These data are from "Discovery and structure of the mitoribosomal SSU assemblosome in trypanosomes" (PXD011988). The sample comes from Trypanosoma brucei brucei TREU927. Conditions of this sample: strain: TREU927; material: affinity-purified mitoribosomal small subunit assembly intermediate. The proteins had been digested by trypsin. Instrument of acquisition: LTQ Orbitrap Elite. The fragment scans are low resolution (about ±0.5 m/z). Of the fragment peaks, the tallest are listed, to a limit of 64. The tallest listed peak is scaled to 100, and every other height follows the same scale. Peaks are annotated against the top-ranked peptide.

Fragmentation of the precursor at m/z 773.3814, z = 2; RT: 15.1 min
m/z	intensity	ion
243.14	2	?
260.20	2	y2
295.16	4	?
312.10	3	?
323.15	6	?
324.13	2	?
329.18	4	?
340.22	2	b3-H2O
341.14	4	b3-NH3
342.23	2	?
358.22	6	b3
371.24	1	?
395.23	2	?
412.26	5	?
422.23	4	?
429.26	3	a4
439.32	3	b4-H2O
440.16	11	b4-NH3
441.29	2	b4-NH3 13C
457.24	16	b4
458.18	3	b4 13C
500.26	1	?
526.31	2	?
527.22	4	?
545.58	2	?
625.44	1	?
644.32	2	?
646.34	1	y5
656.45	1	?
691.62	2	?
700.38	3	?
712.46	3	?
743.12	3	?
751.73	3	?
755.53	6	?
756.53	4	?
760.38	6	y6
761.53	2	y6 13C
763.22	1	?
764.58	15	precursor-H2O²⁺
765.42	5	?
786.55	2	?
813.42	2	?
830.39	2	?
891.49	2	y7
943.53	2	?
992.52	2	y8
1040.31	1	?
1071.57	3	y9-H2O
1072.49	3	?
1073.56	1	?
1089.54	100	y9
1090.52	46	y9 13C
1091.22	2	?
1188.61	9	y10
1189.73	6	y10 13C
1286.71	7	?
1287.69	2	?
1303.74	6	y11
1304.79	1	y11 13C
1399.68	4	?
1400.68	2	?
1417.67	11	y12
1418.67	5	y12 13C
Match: KNDVPTMNQEELK
Conf.: 99%
Competing matches: -
Modified residues: none | Molecular formula: C64H108N18O24S | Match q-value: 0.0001